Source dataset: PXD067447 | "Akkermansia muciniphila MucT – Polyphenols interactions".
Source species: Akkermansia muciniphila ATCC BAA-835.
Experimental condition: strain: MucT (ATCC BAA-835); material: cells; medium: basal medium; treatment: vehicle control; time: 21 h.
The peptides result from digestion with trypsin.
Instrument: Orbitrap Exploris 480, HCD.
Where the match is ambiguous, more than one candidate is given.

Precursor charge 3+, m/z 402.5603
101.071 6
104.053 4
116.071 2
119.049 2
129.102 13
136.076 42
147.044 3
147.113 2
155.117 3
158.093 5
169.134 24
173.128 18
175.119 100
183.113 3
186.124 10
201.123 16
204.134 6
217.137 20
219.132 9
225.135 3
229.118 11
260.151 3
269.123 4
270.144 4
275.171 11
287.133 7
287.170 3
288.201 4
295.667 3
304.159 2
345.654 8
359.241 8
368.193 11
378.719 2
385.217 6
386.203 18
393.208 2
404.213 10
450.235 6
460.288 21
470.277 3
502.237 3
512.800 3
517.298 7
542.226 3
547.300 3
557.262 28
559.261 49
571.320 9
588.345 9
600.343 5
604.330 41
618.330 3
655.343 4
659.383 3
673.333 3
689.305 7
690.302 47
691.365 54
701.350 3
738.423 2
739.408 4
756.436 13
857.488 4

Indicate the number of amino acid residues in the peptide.
Length: 11 residues.

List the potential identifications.
YGKTPAQTALR
Chance of being right: 0.99

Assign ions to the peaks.
- imm Q, 101.071
- imm Y, 136.076
- y1-NH3, 158.093
- y1, 175.119
- int TPA, 270.144
- int GKT, 287.170
- y2, 288.201
- y3, 359.241
- y7++, 378.719
- b4, 450.235
- y4, 460.288
- y10-H2O++, 512.800
- y5-NH3, 571.320
- y5, 588.345
- b6, 618.330
- y6, 659.383
- y7-H2O, 738.423
- y7-NH3, 739.408
- y7, 756.436
- y8, 857.488

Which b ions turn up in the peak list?
b4 and b6.

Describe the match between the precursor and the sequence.
Error in ppm: +2.2 (calculated m/z 402.5594).